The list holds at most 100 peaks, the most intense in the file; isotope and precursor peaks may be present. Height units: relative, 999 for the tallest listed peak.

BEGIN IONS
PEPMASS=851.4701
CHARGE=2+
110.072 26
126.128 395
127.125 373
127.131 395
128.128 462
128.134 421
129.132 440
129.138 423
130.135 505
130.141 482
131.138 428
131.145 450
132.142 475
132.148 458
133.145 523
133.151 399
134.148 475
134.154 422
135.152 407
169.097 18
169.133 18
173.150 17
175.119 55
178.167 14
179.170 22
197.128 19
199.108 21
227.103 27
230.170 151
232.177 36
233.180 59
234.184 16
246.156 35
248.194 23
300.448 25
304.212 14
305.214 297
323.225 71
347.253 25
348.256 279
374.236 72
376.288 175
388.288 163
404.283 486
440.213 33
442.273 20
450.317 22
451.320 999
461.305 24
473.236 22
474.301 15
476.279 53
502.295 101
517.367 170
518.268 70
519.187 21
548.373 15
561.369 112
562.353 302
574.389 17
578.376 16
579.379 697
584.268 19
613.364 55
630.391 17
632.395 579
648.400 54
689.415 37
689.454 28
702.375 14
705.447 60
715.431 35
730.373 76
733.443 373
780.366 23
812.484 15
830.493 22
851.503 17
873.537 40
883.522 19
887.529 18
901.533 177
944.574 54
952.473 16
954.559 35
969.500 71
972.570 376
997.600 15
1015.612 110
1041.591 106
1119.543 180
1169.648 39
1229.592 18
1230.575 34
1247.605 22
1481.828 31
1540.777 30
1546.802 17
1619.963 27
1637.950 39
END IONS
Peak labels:
- 126.128: reporter ion
- 127.125: reporter ion
- 127.131: reporter ion
- 128.128: reporter ion
- 128.134: reporter ion
- 129.132: reporter ion
- 129.138: reporter ion
- 130.135: reporter ion
- 130.141: reporter ion
- 131.138: reporter ion
- 131.145: reporter ion
- 132.142: reporter ion
- 132.148: reporter ion
- 133.145: reporter ion
- 133.151: reporter ion
- 134.148: reporter ion
- 134.154: reporter ion
- 135.152: reporter ion
- 169.097: internal PA
- 199.108: internal TP
- 305.214: intact tag
- 376.288: a(1)
- 404.283: b(1)
- 451.320: y(1)
- 517.367: b(2)
- 519.187: internal PAAC[Trioxidation]Q
- 561.369: y(2)-H2O
- 562.353: y(2)-NH3
- 579.379: y(2)
- 632.395: b(3)
- 705.447: a(4)
- 715.431: b(4)-H2O
- 730.373: y(3)
- 733.443: b(4)
- 812.484: b(5)-H2O
- 830.493: b(5)
- 873.537: a(6)
- 883.522: b(6)-H2O
- 901.533: b(6)
- 944.574: a(7)
- 952.473: y(6)-NH3
- 954.559: b(7)-H2O
- 969.500: y(6)
- 972.570: b(7)
Leading candidate: [TMTpro]-VLDTPAAC[Trioxidation]QK[TMTpro]
How sure: 90%
Other possibilities: none
PTMs: a TMTpro tag on the N-terminus, trioxidation on C8 and a TMTpro tag on K10; Theoretical neutral mass: 1700.9264 Da; Backbone bonds with an ion: 9 of 9; Organism: Homo sapiens; Observed mass: 1700.926 Da

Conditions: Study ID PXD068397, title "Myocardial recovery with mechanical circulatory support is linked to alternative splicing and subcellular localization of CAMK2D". Sample organism: Homo sapiens. Peptides were produced with trypsin as the protease. The instrument was Q Exactive HF-X. These are deconvoluted peaks, so an ion of higher charge, the precursor included, can appear at its 1+ m/z.